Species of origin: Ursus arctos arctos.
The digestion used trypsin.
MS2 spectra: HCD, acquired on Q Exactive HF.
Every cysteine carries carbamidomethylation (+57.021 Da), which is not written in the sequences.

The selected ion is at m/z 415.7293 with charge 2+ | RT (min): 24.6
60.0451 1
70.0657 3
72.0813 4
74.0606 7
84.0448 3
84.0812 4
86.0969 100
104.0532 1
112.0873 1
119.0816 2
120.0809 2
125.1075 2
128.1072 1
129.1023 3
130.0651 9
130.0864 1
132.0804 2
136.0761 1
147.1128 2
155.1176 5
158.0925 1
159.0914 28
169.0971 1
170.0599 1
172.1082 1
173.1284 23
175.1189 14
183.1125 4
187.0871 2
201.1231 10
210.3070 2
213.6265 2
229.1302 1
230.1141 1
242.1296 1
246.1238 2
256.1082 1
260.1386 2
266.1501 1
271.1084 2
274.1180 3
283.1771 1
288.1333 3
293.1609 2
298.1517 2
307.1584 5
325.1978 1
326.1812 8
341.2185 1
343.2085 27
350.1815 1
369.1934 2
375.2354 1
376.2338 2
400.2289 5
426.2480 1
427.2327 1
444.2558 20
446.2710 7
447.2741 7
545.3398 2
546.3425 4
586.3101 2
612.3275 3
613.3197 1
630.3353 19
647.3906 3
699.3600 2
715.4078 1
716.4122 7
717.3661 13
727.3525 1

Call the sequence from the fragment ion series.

Precursor record: m/z 415.7293 | charge 2+ | neutral mass 829.444 Da.

y ions: C-terminus first, starting mass water plus a proton (19.018):
y1 175.1189: +156.1011 = R
y3 343.2085: +168.0896 = a gap consistent with A + P
y4 444.2558: +101.0473 = T
y5 630.3353: +186.0795 = W
y6 717.3661: +87.0308 = S
Difference between MH+ and the last y ion: 113.09 = L/I

So far the sequence reads LSWT[168.0896]R, with masses in place of the unread parts. Any L could be I.

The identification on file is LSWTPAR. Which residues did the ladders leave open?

168.0896: PA, 168.090 by calculation
Whole peptide: calculated 829.445 Da, measured 829.444.

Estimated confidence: 99%
Peak assignments:
- 86.0969: imm(L/I)
- 159.0914: imm(W)
- 343.2085: y3
- 173.1284: a2
- 444.2558: y4
- 630.3353: y5
- 175.1189: y1
- 717.3661: y6
- 201.1231: b2
- 326.1812: y3-NH3
- 74.0606: imm(T)
- 307.1584: y5-NH3++
- 183.1125: b2-H2O
- 274.1180: int(SW)
- 612.3275: y5-H2O
- 288.1333: int(WT)
- 70.0657: imm(P)
- 246.1238: int(SW-CO)
- 699.3600: y6-H2O
- 260.1386: int(WT-CO)
- 369.1934: b3-H2O
- 213.6265: y4-H2O++
- 60.0451: imm(S)
- 426.2480: y4-H2O
- 158.0925: y1-NH3
- 427.2327: y4-NH3
- 169.0971: int(PA)
- 229.1302: y2-NH3
- 256.1082: int(SW-H2O)
- 350.1815: y6-H2O++
- 112.0873: imm(R-NH3)
- 325.1978: y3-H2O